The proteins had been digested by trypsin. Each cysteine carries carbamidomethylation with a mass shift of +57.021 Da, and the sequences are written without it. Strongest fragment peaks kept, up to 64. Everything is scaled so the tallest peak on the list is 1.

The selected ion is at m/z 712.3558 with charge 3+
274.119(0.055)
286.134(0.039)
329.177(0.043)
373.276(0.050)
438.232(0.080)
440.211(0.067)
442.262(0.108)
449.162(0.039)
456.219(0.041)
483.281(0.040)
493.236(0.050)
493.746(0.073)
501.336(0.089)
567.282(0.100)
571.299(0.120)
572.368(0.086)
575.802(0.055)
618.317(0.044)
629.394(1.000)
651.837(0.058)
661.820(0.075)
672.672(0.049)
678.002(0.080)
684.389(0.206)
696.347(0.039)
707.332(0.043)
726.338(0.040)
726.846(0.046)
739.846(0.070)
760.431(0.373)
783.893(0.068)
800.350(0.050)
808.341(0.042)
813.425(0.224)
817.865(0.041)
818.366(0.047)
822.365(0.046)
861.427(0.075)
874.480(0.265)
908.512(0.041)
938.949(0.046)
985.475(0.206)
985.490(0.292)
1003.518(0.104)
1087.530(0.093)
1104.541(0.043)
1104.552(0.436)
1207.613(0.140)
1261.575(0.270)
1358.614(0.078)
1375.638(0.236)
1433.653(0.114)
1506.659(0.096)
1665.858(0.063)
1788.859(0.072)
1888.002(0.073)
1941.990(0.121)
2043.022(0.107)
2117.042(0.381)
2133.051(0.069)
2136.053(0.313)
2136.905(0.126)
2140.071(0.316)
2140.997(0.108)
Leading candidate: AKEIELEDGFENMGAQIIK
Posterior probability: 0.50
Could also be: AKEIELEDGFENMGAQLIK - 0.50
The I/L forms fit the peaks equally well.
Measured neutral mass: 2134.046 Da
Annotation (top candidate): 373.276 y3, 501.336 y4, 572.368 y5, 629.394 y6, 760.431 y7, 874.480 y8, 1003.518 y9, 575.802 y10²⁺, 1207.613 y11, 661.820 y12²⁺, 726.338 y13²⁺, 329.177 b3, 442.262 b4, 571.299 b5, 684.389 b6, 813.425 b7, 985.490 b9, 493.236 b9²⁺, 1261.575 b11, 1375.638 b12, 1506.659 b13, 817.865 b15²⁺, 493.746 y9-NH3²⁺, 567.282 y10-NH3²⁺, 1433.653 y13-H2O, 1788.859 y16-H2O, 456.219 b8-NH3²⁺, 1358.614 b12-NH3, 449.162 internal EDGF, 726.846 y13²⁺ iso1, 818.366 b15²⁺ iso1